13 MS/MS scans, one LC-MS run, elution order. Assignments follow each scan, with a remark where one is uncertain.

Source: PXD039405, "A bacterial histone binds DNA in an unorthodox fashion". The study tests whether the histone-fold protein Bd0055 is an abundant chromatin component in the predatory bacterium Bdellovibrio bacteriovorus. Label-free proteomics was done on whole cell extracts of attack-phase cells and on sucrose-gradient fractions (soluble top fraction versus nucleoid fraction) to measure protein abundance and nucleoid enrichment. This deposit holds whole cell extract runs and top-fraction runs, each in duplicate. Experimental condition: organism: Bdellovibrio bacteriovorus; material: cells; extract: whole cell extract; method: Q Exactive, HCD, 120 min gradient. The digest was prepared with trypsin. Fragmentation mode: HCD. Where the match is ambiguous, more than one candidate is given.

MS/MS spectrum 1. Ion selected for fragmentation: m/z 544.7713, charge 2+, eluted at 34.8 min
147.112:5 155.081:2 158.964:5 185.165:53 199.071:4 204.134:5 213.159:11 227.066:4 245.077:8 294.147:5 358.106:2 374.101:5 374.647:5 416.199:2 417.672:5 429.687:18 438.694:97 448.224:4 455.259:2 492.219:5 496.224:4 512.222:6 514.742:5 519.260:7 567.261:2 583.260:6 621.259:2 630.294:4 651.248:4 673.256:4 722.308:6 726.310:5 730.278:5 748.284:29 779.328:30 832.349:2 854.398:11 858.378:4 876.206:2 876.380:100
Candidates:
1. LVPGTEHEGK plus a sodium ion in place of a proton (+21.982 Da), site not determined	90%
Ions assigned: 876.380 -> y8; 438.694 -> y8++; 185.165 -> a2; 779.328 -> y7; 429.687 -> y8-H2O++; 213.159 -> b2; 722.308 -> y6; 204.134 -> y2; 492.219 -> y4; 147.112 -> y1; 858.378 -> y8-H2O; 673.256 -> int(PGTEHE[Cation:Na]); 155.081 -> int(PG); 621.259 -> y5

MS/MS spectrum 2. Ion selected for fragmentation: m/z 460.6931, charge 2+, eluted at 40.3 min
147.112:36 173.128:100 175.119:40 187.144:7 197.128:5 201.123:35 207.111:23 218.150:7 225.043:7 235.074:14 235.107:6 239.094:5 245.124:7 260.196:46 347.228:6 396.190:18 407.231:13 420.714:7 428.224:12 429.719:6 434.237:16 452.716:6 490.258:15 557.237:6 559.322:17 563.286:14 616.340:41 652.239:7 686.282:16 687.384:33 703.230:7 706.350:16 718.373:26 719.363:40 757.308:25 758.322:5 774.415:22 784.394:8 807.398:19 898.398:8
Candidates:
1. YAEGMEAK and a sodium ion in place of a proton (+21.982 Da), position not fixed by the fragments	90%
Ions assigned: 147.112 -> y1; 201.123 -> y2-NH3; 757.308 -> y7; 207.111 -> a2; 686.282 -> y6; 703.230 -> b6; 218.150 -> y2; 557.237 -> y5; 235.107 -> b2

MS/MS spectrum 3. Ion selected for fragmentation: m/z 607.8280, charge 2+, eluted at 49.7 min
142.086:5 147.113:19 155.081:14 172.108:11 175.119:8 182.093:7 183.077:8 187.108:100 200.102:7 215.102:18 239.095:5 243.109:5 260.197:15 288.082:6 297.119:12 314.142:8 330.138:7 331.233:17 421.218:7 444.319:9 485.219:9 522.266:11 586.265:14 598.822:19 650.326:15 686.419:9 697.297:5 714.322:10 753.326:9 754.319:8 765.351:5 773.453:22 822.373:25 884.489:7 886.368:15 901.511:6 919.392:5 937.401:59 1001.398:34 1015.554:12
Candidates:
1. QANQSNQLALK	99%
Ions assigned: 773.453 -> y7; 147.113 -> y1; 598.822 -> p-H2O++; 331.233 -> y3; 260.197 -> y2; 297.119 -> b3-NH3; 1015.554 -> y9; 172.108 -> a2; 686.419 -> y6; 753.326 -> b7-H2O; 444.319 -> y4; 314.142 -> b3; 183.077 -> b2-NH3; 884.489 -> y8-NH3; 200.102 -> b2; 182.093 -> b2-H2O; 901.511 -> y8

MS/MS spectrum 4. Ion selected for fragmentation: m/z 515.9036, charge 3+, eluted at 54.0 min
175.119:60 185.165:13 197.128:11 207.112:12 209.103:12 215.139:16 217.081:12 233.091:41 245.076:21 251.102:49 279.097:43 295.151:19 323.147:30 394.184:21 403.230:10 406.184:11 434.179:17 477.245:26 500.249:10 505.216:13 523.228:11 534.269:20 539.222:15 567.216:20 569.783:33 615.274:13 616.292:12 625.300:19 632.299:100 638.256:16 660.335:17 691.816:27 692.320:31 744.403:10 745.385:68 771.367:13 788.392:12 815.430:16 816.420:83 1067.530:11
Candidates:
1. YDEAGGHAINN[Deamidated]IDR	55%
2. YDEAGGHAIN[Deamidated]NIDR	45%
Ions assigned (top candidate): 632.299 -> y5; 816.420 -> y7; 745.385 -> y6; 175.119 -> y1; 251.102 -> a2; 279.097 -> b2; 569.783 -> y11++; 692.320 -> y13++ isotope; 323.147 -> int(AGGH); 691.816 -> y13++; 477.245 -> y8++; 245.076 -> int(DE); 534.269 -> y10++; 625.300 -> y12-H2O++; 615.274 -> y5-NH3; 209.103 -> int(HA); 217.081 -> int(DE-CO); 1067.530 -> y10; 403.230 -> y3; 500.249 -> y4-H2O

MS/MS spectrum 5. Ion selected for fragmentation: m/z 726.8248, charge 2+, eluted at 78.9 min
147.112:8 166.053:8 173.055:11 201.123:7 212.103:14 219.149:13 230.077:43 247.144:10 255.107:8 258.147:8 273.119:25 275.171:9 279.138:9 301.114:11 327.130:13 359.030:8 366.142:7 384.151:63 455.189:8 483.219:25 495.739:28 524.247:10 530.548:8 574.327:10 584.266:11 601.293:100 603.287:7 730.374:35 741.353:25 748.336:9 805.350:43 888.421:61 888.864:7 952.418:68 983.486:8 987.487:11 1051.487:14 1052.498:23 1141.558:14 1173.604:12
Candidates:
1. N[Deamidated]GGATVFGM[Oxidation]PNDQK	99%
Ions assigned: 601.293 -> y5; 952.418 -> y8; 384.151 -> b5-H2O; 888.421 -> y8-CH4SO; 230.077 -> b3; 805.350 -> y7; 273.119 -> a4; 483.219 -> b6-H2O; 741.353 -> y7-CH4SO; 212.103 -> int(PN); 1051.487 -> y9; 219.149 -> int(VF-CO); 327.130 -> int(PND); 301.114 -> b4; 173.055 -> b2; 584.266 -> y5-NH3; 987.487 -> y9-CH4SO; 247.144 -> int(VF); 748.336 -> y6; 275.171 -> y2; 455.189 -> int(PNDQ); 147.112 -> y1; 258.147 -> y2-NH3; 603.287 -> y11-H2O++; 201.123 -> int(TV)

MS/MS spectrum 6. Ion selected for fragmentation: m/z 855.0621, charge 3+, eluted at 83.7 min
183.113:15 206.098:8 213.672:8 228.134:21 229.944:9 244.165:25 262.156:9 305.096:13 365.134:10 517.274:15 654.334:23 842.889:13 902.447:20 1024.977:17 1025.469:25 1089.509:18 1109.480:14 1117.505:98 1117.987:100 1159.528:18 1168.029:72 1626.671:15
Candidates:
1. GAVTGETEDRIESEADTFHENVR at M+1	60%
Ions assigned: 1117.505 -> y19++; 1168.029 -> y20++; 654.334 -> y5; 228.134 -> b3; 902.447 -> y7; 517.274 -> y4

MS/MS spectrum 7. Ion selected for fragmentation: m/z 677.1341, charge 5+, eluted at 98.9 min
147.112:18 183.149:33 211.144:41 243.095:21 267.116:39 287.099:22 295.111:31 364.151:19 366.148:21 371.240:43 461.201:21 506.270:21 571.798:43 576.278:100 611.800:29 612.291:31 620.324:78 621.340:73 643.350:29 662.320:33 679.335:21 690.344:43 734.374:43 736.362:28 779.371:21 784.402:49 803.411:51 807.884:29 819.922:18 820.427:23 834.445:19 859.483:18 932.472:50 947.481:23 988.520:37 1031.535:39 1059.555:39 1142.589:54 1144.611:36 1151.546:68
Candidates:
1. LPHNIDLHAVTGQGGGAEGSFTAPGH[Carbamidomethyl]SSTFSFK	30%
Ions assigned: 576.278 -> y10++; 1151.546 -> y10; 784.402 -> b16++; 211.144 -> b2; 183.149 -> a2; 662.320 -> y12++; 611.800 -> y11++; 807.884 -> y15++; 820.427 -> b17++ isotope; 779.371 -> y14++; 506.270 -> b9++; 147.112 -> y1; 819.922 -> b17++

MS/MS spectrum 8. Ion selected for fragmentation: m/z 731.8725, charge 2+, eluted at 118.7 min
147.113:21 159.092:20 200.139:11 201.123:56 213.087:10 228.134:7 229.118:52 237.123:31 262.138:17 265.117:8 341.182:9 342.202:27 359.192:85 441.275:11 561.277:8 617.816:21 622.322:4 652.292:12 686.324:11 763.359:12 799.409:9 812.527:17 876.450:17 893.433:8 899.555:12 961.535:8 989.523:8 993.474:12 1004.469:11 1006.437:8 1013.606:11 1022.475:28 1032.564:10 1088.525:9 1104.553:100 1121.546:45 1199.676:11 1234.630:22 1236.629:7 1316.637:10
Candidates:
1. DIIVEQLGVDPDK with a sodium ion in place of a proton (+21.982 Da); the site is not settled	90%
Ions assigned: 1104.553 -> b10; 359.192 -> y3; 201.123 -> a2; 229.118 -> b2; 1121.546 -> y10; 1022.475 -> y9; 342.202 -> b3; 1234.630 -> y11; 147.113 -> y1; 617.816 -> y11++; 262.138 -> y2; 652.292 -> y6; 441.275 -> b4; 1004.469 -> y9-H2O; 213.087 -> int(PD); 1316.637 -> b12; 341.182 -> y3-H2O; 893.433 -> y8; 561.277 -> y10++

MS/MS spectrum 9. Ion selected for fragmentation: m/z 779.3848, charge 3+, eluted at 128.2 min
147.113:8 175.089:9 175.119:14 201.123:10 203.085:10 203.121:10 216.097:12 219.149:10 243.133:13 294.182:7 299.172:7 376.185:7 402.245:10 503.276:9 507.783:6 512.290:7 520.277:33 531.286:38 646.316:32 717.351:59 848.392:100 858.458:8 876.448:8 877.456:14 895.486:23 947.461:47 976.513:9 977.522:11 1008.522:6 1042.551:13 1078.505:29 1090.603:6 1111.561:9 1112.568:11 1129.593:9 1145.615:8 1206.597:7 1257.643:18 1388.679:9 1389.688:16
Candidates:
1. FVFHPGPLFSQMVMADELNR at M+1	99%
Ions assigned: 848.392 -> y7; 717.351 -> y6; 947.461 -> y8; 531.286 -> y4; 646.316 -> y5; 1078.505 -> y9; 895.486 -> b8; 1257.643 -> b11; 1389.688 -> b12 isotope; 175.119 -> y1; 243.133 -> int(EL); 1042.551 -> b9; 216.097 -> int(SQ); 219.149 -> a2; 203.085 -> int(MA); 402.245 -> y3; 175.089 -> int(MA-CO); 1129.593 -> b10; 1388.679 -> b12; 512.290 -> int(PGPLF)

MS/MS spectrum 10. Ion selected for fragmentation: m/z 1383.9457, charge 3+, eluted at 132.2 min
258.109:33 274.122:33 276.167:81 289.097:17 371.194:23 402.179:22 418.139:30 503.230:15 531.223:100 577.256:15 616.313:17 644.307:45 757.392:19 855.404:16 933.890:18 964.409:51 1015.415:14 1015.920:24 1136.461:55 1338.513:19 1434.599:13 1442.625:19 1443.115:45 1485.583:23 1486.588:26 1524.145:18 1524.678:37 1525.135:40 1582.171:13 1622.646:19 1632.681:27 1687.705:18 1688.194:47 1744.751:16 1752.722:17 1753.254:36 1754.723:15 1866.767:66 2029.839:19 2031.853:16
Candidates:
1. LC[Carbamidomethyl]QEIIQTDYPTN[Deamidated]EWNIYPFHFSDGDNWSGEDTR at M+1	35%
2. LC[Carbamidomethyl]QEIIQTDYPTNEWN[Deamidated]IYPFHFSDGDNWSGEDTR at M+1	30%
3. LC[Carbamidomethyl]QEIIQTDYPTNEWNIYPFHFSDGDNWSGEDTR at M+2	25%
Ions assigned (top candidate): 531.223 -> b4; 276.167 -> y2; 1866.767 -> y16; 1136.461 -> y10; 964.409 -> y8; 1688.194 -> y28-NH3++; 644.307 -> b5; 1443.115 -> y24++; 1753.254 -> y29++; 258.109 -> int(QE); 274.122 -> b2; 418.139 -> int(C[Carbamidomethyl]QE); 1632.681 -> y27++; 1486.588 -> y13 isotope; 1015.920 -> y17++ isotope; 1485.583 -> y13; 371.194 -> int(QEI); 402.179 -> b3; 1338.513 -> y12; 757.392 -> b6; 1622.646 -> y14; 2029.839 -> y17; 933.890 -> y16++; 1687.705 -> y28-H2O++; 289.097 -> int(C[Carbamidomethyl]Q); 616.313 -> a5; 1744.751 -> y29-NH3++; 577.256 -> y5; 503.230 -> a4; 1015.415 -> y17++; 1434.599 -> y24-NH3++; 1582.171 -> y26++

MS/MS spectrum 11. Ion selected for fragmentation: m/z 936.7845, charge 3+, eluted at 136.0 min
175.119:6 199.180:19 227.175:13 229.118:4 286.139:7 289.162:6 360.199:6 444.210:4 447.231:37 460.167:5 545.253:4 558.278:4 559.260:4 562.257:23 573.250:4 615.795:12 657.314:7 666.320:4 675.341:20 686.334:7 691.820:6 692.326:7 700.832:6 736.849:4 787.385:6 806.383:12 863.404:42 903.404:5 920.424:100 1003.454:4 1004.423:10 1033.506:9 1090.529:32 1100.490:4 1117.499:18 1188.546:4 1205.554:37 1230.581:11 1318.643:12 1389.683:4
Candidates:
1. LISDEQTSENLTSAIDGLGGMLDSANR at M+1	99%
Ions assigned: 920.424 -> y9; 863.404 -> y8; 1205.554 -> y12; 447.231 -> y4; 1090.529 -> y11; 562.257 -> y5; 675.341 -> y6; 199.180 -> a2; 1117.499 -> b10; 227.175 -> b2; 806.383 -> y7; 1318.643 -> y13; 1230.581 -> b11; 1033.506 -> y10; 686.334 -> b6; 286.139 -> int(IDG); 360.199 -> y3; 787.385 -> b7; 289.162 -> y2; 175.119 -> y1; 903.404 -> y9-NH3; 460.167 -> int(SDEQ); 1003.454 -> b9; 444.210 -> int(SENL); 558.278 -> b5; 229.118 -> int(ID); 1389.683 -> y14

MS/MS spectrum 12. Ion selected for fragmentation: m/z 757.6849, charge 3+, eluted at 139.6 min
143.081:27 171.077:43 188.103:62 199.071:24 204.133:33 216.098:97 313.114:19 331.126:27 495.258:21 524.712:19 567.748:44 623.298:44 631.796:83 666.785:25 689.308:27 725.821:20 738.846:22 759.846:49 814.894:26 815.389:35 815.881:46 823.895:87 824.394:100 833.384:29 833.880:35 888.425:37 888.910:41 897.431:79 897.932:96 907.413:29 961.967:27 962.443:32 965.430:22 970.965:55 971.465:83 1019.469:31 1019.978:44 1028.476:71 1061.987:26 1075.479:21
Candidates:
1. NTDFFGLVDGLNFAVQYQGK + a calcium ion in place of two protons (+37.947 Da) (site open)	40%
Ions assigned: 824.394 -> y15++ isotope; 216.098 -> b2; 897.932 -> y16++ isotope; 823.895 -> y15++; 971.465 -> y17++ isotope; 897.431 -> y16++; 1028.476 -> y18++; 188.103 -> a2; 970.965 -> y17++; 1019.978 -> y18-H2O++ isotope; 888.910 -> y16-NH3++; 888.425 -> y16-H2O++; 815.389 -> y15-NH3++; 204.133 -> y2; 962.443 -> y17-NH3++; 1019.469 -> y18-H2O++; 689.308 -> y12++; 331.126 -> b3; 961.967 -> y17-H2O++; 814.894 -> y15-H2O++; 199.071 -> b2-NH3; 738.846 -> y13++; 495.258 -> y4; 313.114 -> b3-H2O

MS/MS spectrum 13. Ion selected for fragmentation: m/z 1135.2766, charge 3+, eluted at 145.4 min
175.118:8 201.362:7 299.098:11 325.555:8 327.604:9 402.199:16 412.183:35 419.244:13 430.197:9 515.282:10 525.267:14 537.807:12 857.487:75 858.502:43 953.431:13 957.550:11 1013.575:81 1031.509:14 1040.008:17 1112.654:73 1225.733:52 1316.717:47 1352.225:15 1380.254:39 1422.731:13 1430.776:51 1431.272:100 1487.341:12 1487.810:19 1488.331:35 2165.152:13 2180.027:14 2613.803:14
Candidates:
1. SN[Deamidated]GGLLTGATFTQRPDLYNAVIVGVPLLDMLR at M+1	90%
Ions assigned: 1431.272 -> y26++ isotope; 1013.575 -> y9; 857.487 -> y7; 1112.654 -> y10; 1225.733 -> y11; 1430.776 -> y26++; 1380.254 -> y25++; 412.183 -> b5-H2O; 1040.008 -> b20++; 402.199 -> a5; 525.267 -> b6-H2O; 1031.509 -> b20-NH3++; 419.244 -> y3; 1487.341 -> y27++; 299.098 -> b4-H2O; 430.197 -> b5; 175.118 -> y1